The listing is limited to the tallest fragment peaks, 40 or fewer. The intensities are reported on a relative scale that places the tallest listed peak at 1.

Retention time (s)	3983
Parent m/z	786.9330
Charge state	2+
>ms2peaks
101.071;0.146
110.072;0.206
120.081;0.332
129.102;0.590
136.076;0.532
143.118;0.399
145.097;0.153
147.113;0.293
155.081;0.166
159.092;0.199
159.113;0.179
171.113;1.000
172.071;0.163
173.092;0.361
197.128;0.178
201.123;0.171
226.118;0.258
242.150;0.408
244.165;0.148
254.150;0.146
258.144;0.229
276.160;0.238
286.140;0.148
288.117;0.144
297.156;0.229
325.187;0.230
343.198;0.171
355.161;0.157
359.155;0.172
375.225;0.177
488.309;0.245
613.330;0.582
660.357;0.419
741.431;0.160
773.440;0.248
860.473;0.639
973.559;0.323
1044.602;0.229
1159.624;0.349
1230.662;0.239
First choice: VAATADALSLGDLVEK
Reliability: 90%
Not ruled out: none close
Molecular formula: C68H117N17O25
Share of listed intensity explained: 66%
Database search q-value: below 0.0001
Organism: Drosophila melanogaster
Precursor neutral mass: 1571.851 Da
Residues whose order the peaks leave open: V1-A2, G11-D12, V14-E15
What each peak is: y1 at 147.113, y3 at 375.225, y4 at 488.309, y6 at 660.357, y7 at 773.440, y8 at 860.473, y9 at 973.559, y10 at 1044.602, y11 at 1159.624, y12 at 1230.662, b2 at 171.113, b3 at 242.150, b4 at 343.198, y1-H2O at 129.102, y2-H2O at 258.144, b4-H2O at 325.187, a2 at 143.118, int. AT-CO at 145.097, int. AT-H2O at 155.081, int. AT at 173.092, int. LS at 201.123, int. LGD at 286.140, int. TAD at 288.117, int. ATAD at 359.155

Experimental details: The biological material was derived from Drosophila melanogaster. Enzyme: trypsin. Fragmentation was carried out by HCD, with Q Exactive as the instrument.